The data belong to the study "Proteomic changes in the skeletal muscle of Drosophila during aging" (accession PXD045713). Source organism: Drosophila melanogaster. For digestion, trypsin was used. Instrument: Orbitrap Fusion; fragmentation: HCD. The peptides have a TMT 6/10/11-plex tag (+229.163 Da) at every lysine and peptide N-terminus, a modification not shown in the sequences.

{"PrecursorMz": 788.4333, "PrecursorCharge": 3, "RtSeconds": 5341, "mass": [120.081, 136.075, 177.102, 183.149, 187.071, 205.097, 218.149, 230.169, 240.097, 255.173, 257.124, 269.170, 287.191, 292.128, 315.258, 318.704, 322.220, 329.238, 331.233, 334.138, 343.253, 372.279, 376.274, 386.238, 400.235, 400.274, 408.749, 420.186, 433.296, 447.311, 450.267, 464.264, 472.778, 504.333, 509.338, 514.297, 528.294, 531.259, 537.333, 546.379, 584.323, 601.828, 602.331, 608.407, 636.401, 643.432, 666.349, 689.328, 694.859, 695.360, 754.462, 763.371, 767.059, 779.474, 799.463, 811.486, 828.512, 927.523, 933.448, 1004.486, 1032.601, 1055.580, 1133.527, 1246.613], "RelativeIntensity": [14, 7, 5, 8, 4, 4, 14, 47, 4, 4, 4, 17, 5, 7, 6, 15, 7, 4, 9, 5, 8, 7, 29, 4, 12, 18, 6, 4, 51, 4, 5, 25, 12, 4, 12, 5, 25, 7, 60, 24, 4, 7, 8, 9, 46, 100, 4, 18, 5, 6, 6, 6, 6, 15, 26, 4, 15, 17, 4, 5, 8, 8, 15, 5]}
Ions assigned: y(1) +K 376.27, y(2) +G 433.30, y(3) +L 546.38, y(4) +P 643.43, y(4)^2+ 322.22, y(6) +GQ 828.51, y(8) +GF 1032.60, b(1) +G 287.19, b(2) +L 400.27, b(3) +H 537.33, b(3)^2+ 269.17, b(4) +V 636.40, b(4)^2+ 318.70, b(5) +Y 799.46, b(5)^2+ 400.24, b(6) +Q 927.52, b(6)^2+ 464.26, b(7) +Q 1055.58, b(7)^2+ 528.29, b(8)^2+ +F 601.83, b(9)^2+ +E 666.35, b(10)^2+ +G 694.86, y(5)-NH3 754.46, y(6)-NH3 811.49, a(2) 372.28, a(3) 509.34, a(4) 608.41, internal GF-CO 177.10, internal EG 187.07, internal GF 205.10, internal QQ 257.12, internal YQ 292.13, internal FEG 334.14, internal YQQ 420.19, imm(F) 120.08, imm(Y) 136.08, whole tag 230.17, b(8)^2+ isotope 602.33, b(10)^2+ isotope 695.36
Top candidate: GLHVYQQFEGFGQPLGK - 99%
Mods: only the fixed ones; Elemental formula: C105[13C]8H169N25[15N]2O28; Calculated mass: 2362.2839 Da; Precursor mass error: -2.5 ppm; Intensity explained: 79%; Observed mass: 2362.278 Da